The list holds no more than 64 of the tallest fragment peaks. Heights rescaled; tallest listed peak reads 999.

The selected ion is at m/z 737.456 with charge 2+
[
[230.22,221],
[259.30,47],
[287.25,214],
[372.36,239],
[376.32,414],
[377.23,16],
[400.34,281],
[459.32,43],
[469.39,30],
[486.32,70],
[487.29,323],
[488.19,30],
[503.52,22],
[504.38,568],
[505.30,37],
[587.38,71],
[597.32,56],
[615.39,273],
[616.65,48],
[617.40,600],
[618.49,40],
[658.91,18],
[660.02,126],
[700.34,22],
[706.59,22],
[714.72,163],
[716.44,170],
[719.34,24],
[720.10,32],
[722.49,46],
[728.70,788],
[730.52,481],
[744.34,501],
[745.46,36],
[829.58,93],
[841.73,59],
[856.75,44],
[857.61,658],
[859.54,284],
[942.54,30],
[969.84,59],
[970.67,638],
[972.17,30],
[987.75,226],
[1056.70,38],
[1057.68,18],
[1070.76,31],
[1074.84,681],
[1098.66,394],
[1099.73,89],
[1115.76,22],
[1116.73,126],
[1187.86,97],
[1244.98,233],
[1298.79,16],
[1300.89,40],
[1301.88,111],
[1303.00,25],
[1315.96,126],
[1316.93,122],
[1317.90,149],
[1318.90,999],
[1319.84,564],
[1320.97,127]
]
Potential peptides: {"(+229.16)-GISQEIIQK(+229.16)": 0.99}
Modifications: a TMT 6/10/11-plex tag on the N-terminus and a TMT 6/10/11-plex tag on K9
Chemical formula: C60[13C]8H118N14[15N]2O19
Bonds covered: 8 of 8
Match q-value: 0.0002
Order taken from the database: none
Peak assignments:
728.70	parent-H2O++
1074.84	y7
857.61	b6
970.67	b7
617.40	y3
504.38	y2
744.34	b5
730.52	y4
376.32	y1
1098.66	b8
487.29	b3
859.54	y5
400.34	b2
615.39	b4
372.36	a2
987.75	y6
287.25	b1
716.44	a5
1187.86	y8
829.58	a6
1099.73	b8 M+1
587.38	a4
486.32	y2-H2O
597.32	b4-H2O
259.30	a1
459.32	a3
618.49	y3 M+1
1056.70	y7-H2O
505.30	y2 M+1
745.46	b5 M+1
1070.76	a8
469.39	b3-H2O
488.19	b3 M+1
942.54	a7
377.23	y1 M+1

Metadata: Material from Paratrimastix pyriformis was analysed. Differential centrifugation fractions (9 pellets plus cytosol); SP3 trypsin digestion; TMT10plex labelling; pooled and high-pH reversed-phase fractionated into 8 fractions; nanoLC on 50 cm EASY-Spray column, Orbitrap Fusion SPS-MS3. Sample details: material: cells; tmt channels: differential centrifugation subcellular fractions (LOPIT). Protease used: trypsin. Spectra were recorded on Orbitrap Fusion using CID fragmentation. Expect fragment mass errors of up to 0.5 m/z.